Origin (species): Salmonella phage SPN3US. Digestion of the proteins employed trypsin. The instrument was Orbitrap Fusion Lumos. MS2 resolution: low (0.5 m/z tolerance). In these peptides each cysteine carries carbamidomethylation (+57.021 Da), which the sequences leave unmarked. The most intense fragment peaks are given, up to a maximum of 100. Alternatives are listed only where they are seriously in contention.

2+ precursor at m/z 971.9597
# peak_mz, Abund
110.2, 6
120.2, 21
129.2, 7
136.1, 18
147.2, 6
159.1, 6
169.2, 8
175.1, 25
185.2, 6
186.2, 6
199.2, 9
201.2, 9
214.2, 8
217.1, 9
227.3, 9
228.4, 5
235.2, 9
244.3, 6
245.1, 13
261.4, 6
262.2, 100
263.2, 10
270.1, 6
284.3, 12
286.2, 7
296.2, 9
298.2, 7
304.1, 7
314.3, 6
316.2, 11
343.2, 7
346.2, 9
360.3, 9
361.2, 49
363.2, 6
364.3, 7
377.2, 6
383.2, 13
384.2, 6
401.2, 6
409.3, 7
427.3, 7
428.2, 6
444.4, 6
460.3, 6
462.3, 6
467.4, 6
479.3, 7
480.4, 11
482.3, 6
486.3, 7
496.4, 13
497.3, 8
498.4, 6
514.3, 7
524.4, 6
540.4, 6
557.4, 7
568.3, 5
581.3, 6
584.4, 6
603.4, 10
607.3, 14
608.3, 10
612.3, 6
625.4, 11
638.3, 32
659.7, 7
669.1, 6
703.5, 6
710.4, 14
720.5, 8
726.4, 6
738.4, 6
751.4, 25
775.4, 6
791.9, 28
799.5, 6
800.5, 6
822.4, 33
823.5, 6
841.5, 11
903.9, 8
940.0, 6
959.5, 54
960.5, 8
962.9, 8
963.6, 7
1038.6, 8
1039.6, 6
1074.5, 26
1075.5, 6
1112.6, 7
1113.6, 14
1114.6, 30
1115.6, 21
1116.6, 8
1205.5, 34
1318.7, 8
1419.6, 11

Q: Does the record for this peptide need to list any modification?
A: No, there is none to report.

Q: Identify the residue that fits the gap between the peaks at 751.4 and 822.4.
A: The separation is 71.0, consistent with alanine (A) at residue mass 71.0.

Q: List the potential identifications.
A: FNVYTIMDHALGNYER, firm, 99%

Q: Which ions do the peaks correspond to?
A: 262.2 [b2], 959.5 [y8], 361.2 [b3], 1205.5 [y10], 822.4 [y7], 638.3 [y5], 791.9 [y13++], 1074.5 [y9], 175.1 [y1], 751.4 [y6], 136.1 [imm(Y)], 710.4 [a6 or y12++], 607.3 [b5-H2O], 245.1 [b2-NH3], 496.4 [a4], 625.4 [b5], 841.5 [a7 or y14++], 480.4 [y8++], 1419.6 [y12], 603.4 [y10++], 960.5 [y8 isotope], 1318.7 [y11], 720.5 [b6-H2O], 304.1 [y2], 343.2 [b3-H2O], 286.2 [y2-H2O], 244.3 [b2-H2O], 110.2 [imm(H)], 581.3 [y4], 467.4 [y3], 524.4 [b4], 738.4 [b6], 823.5 [y7 isotope], 1075.5 [y9 isotope]

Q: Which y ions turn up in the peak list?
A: y1, y2, y3, y4, y5, y6, y7, y8, y9, y10, y11, y12 and y13.

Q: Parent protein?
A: UvsX protein (SPN3US_0216, G5DEV9), residues 17 to 32.

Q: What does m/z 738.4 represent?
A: The ion observed at m/z 738.4 is b6. It represents the first 6 residues (FNVYTI), charge 1+.

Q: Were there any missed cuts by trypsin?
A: The peptide contains none.